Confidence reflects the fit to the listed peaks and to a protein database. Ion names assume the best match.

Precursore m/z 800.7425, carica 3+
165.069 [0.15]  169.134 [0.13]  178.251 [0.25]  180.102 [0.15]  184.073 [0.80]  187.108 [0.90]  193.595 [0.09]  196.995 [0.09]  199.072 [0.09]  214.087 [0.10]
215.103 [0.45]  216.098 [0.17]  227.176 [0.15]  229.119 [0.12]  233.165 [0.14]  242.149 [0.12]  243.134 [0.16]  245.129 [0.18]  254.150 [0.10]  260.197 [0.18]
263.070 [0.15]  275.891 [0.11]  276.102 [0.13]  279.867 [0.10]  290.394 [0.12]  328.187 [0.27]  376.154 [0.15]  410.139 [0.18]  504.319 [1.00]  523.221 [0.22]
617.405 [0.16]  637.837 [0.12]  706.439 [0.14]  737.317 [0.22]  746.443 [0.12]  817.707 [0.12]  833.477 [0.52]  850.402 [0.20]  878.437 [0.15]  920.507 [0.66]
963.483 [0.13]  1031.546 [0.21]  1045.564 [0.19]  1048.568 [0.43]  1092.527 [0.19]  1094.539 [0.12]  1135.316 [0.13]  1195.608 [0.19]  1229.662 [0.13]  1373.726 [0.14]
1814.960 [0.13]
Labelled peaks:
ion	m/z
y2 +IK	260.20
y4 +PF	504.32
y5 +L	617.41
y6 +E	746.44
y7 +S	833.48
y8 +S	920.51
y9 +Q	1048.57
y10 +M(+15.99)	1195.61
b2 +DV	215.10
b3 +L	328.19
b6 +FM(+15.99)D	737.32
b7 +L	850.40
b8 +I	963.48
b9 +E	1092.53
y9-NH3	1031.55
y12-CH4SO	1373.73
a2	187.11
int QS	216.10
int LI	227.18
int DL	229.12
int IE	243.13
int PF	245.13
int M(+15.99)D	263.07
int M(+15.99)Q	276.10
int M(+15.99)DL	376.15
int FM(+15.99)D	410.14
int LFM(+15.99)D	523.22
ID: DVLFM(+15.99)DLIELM(+15.99)QSSELPFIK
Reliability: 0.99
Mods: oxidation on M5 and oxidation on M11; Formula: C109H174N22O34S2; Monoisotopic mass: 2399.2004 Da; Mass error: +2.2 ppm; Share of listed intensity explained: 67%; Cleavages seen: 14 of 19; Taxon: Homo sapiens; Measured neutral mass: 2399.206 Da; Order not shown by the fragments: D1-V2, F4-D6, P17-F18, I19-K20

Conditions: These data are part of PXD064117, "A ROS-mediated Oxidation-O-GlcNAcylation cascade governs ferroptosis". The sample is from Homo sapiens. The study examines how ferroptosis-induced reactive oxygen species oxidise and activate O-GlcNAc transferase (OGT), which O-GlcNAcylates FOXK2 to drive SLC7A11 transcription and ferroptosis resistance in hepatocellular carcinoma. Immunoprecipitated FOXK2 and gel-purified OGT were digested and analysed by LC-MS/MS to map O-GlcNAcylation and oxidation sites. Sample details: material: gel band of OGT protein; extract: SDS-PAGE in-gel trypsin digest. Digestion was done with trypsin. Fragmentation: HCD; instrument: Orbitrap Fusion Lumos.